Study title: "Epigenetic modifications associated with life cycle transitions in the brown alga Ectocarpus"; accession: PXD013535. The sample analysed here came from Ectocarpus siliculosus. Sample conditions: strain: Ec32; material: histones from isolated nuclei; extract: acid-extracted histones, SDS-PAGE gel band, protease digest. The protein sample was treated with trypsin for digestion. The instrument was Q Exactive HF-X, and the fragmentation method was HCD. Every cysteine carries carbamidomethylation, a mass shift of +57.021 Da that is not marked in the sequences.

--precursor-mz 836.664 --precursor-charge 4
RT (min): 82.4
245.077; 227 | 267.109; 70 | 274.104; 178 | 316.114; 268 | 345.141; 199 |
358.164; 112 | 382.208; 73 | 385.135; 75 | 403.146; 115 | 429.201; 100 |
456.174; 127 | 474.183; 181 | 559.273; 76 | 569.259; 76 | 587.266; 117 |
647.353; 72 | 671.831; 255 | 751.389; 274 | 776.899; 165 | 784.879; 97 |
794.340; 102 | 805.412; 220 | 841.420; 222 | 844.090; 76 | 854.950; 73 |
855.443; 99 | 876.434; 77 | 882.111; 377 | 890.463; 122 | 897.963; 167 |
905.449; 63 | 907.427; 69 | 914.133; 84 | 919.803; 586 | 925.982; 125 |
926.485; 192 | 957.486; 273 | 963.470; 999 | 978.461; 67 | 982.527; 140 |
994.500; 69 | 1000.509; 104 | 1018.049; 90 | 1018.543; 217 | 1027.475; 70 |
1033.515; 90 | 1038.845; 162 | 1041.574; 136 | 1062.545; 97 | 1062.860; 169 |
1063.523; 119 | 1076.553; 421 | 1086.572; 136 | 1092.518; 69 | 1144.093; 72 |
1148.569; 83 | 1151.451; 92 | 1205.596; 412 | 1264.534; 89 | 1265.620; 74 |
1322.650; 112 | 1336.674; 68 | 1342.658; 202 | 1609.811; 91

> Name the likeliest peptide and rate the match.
{"ASADEIINDQDHALAAVGPIHELPDYNWIR": "99%"}

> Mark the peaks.
- 751.389: y5
- 963.470: y7
- 1076.553: y8
- 1205.596: y9
- 1342.658: y10
- 671.831: y10 2+
- 776.899: y12 2+
- 1609.811: y13
- 805.412: y13 2+
- 854.950: y14 2+
- 890.463: y15 2+
- 925.982: y16 2+
- 982.527: y17 2+
- 1018.049: y18 2+
- 1086.572: y19 2+
- 1144.093: y20 2+
- 1265.620: y22 2+
- 844.090: y22 3+
- 1322.650: y23 2+
- 882.111: y23 3+
- 919.803: y24 3+
- 957.486: y25 3+
- 1000.509: y26 3+
- 1038.845: y27 3+
- 345.141: b4
- 474.183: b5
- 587.266: b6
- 456.174: b5-H2O
- 569.259: b6-H2O
- 559.273: a6
- 245.077: DE internal
- 267.109: HE internal
- 274.104: SAD internal
- 316.114: ADE internal
- 358.164: DEI internal
- 403.146: SADE internal
- 429.201: ADEI internal
- 926.485: y16 2+ isotope

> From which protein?
Mitochondrial Processing Peptidase beta subunit (MPP, D8LCM5), residues 445 to 474.

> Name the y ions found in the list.
y5, y7, y8, y9, y10, y12, y13, y14, y15, y16, y17, y18, y19, y20, y22, y23, y24, y25, y26 and y27.

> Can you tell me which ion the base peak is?
That peak, m/z 963.470, is y7: the last 7 residues (PDYNWIR), charge 1+.